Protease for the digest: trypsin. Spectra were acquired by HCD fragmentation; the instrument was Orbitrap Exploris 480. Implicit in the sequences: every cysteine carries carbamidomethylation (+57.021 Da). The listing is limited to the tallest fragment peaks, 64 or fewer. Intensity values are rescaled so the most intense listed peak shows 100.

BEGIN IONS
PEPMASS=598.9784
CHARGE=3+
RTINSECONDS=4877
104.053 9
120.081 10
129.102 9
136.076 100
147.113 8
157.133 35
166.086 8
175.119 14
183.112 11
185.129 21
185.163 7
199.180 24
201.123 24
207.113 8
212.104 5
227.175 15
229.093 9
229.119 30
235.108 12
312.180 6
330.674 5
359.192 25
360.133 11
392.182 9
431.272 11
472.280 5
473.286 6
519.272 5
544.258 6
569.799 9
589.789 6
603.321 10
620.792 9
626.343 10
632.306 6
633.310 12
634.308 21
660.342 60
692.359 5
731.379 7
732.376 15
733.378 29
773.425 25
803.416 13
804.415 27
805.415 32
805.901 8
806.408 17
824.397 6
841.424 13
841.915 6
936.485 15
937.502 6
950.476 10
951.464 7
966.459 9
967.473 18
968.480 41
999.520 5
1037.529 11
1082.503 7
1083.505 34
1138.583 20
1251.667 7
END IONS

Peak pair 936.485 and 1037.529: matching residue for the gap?
Taking the difference yields 101.044, in agreement with threonine (T), residue mass 101.048.

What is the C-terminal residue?
Arginine, symbol R.

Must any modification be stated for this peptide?
No, none.

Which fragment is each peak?
136.076  immonium Y
660.342  y7
157.133  a2
773.425  y8
185.129  b2
1138.583  y11
936.485  y9
175.119  y1
841.424  y16(2+)
1037.529  y10
431.272  y4
360.133  internal NNM
626.343  y12(2+)
603.321  y6
229.093  internal NN
104.053  immonium M
569.799  y11(2+)
805.901  y15(2+)
1251.667  y12
544.258  b5
330.674  y7(2+)
519.272  y10(2+)

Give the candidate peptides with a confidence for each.
1) LANNMLTTYLGGDAGKR (confidence 99%)

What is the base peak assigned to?
Ion immonium Y is the peak at m/z 136.076: the immonium ion of tyrosine.

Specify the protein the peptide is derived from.
Adenylate cyclase (pRL110055, Q1M6Y2, Rhizobium johnstonii), residues 199 to 215 (other genes whose proteins hold it: 15).

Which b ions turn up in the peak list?
b2 and b5.